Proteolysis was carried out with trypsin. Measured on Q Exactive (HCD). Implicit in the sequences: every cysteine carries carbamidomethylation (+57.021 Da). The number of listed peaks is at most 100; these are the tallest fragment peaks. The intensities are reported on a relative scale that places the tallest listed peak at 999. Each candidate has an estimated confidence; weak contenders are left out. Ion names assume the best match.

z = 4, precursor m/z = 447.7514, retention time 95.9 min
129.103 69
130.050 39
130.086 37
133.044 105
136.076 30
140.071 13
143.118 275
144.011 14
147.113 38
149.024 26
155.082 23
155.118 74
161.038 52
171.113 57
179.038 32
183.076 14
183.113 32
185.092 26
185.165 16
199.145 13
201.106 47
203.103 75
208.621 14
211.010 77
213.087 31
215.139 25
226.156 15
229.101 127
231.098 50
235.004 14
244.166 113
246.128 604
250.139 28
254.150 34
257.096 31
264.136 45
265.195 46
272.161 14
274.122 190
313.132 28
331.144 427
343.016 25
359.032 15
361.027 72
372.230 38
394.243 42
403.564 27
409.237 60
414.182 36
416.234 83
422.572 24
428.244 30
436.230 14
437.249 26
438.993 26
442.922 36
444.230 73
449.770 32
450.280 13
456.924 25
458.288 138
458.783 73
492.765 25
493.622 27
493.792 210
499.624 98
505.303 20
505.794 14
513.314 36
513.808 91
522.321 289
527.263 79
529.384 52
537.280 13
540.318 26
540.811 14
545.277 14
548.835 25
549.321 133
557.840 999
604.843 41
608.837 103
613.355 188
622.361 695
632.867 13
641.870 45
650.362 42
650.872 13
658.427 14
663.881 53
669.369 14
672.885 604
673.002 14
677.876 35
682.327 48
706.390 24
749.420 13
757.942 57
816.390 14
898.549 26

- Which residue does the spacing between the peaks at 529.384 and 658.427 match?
  Observed difference: 129.043. Matching residue: glutamate (E). Residue mass: 129.043.

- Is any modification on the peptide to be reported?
  Negative.

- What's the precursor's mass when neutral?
  Neutral mass: 1786.976 Da; formula: (m/z − 1.00728) × 4.

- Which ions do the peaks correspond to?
    557.840 y9^2
  622.361 y10^2
  246.128 a2
  672.885 y11^2
  331.144 b3
  522.321 y8^2
  143.118 int LG-CO
  274.122 b2
  613.355 y10-H2O^2
  458.288 y7^2
  549.321 y9-NH3^2
  133.044 a1
  513.808 y8-NH3^2
  416.234 a4
  527.263 b5-H2O
  203.103 int TE-CO
  444.230 b4
  129.103 y1-H2O
  171.113 int LG
  757.942 y13^2
  663.881 y11-H2O^2
  529.384 y4
  231.098 int TE
  265.195 y4^2
  147.113 y1
  372.230 y9^3
  130.086 y1-NH3
  513.314 y8-H2O^2
  254.150 int GLT-H2O
  213.087 int TE-H2O
  313.132 b3-H2O
  898.549 y7-NH3
  548.835 y9-H2O^2
  215.139 int LT
  658.427 y5
  272.161 int GLT
  545.277 b5
  749.420 y13-NH3^2

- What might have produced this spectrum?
  CLGLTEAQTRELRLK
ID confidence: 0.99

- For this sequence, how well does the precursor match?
  Since the calculated m/z is 447.7504, the error works out to +2.3 ppm.

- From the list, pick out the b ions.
  b2, b3, b4 and b5.

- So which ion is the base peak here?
  The m/z 557.840 peak is y9^2, meaning the last 9 residues (AQTRELRLK), charge 2+.